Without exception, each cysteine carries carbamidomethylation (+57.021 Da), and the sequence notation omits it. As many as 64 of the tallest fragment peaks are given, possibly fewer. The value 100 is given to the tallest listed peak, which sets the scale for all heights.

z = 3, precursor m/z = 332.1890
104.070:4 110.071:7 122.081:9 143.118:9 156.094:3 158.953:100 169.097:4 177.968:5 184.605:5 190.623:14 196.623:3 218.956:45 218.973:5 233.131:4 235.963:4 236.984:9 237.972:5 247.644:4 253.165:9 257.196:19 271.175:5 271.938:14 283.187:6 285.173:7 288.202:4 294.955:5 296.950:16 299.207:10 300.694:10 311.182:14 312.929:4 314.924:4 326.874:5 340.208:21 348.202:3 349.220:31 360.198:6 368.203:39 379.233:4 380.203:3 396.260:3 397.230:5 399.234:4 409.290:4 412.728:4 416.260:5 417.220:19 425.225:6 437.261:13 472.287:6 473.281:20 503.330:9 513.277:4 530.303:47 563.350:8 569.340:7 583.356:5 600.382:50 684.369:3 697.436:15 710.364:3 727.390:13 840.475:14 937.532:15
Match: GPRGPGGQRL (secure, 99%)
Modifications: none
Chemical formula: C41H71N17O12
Precursor error: -1.6 ppm
Intensity explained: 28%
Bond coverage: 8 of 9
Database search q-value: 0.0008
Protein: Protein naked cuticle homolog 2 (NKD2, Q969F2)
Organism: Homo sapiens
Observed mass: 993.545 Da
Annotation: 530.30 y5+, 368.20 b4+, 340.21 a4+, 473.28 y4+, 937.53 y9+, 840.48 y8+, 311.18 b3+, 283.19 a3+, 416.26 y3+, 184.61 b4++, 271.18 y2-NH3+, 233.13 b5++, 399.23 y3-NH3+, 288.20 y2+, 513.28 y5-NH3+, 684.37 y7+, 156.09 b3++

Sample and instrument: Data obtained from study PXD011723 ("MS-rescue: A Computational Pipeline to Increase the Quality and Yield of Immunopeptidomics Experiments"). The sample derives from Homo sapiens. Experimental condition: strain: Jurkat; material: cells; health: T-cell acute lymphoblastic leukemia; treatment: lysis with sodium deoxycholate; dose: 0.25% (w/v); extract: HLA class I immunoprecipitation (W6/32); fraction: pooled odd fractions. The spectra come from peptides that were not subjected to protease digestion. Acquisition instrument: Orbitrap Fusion Lumos.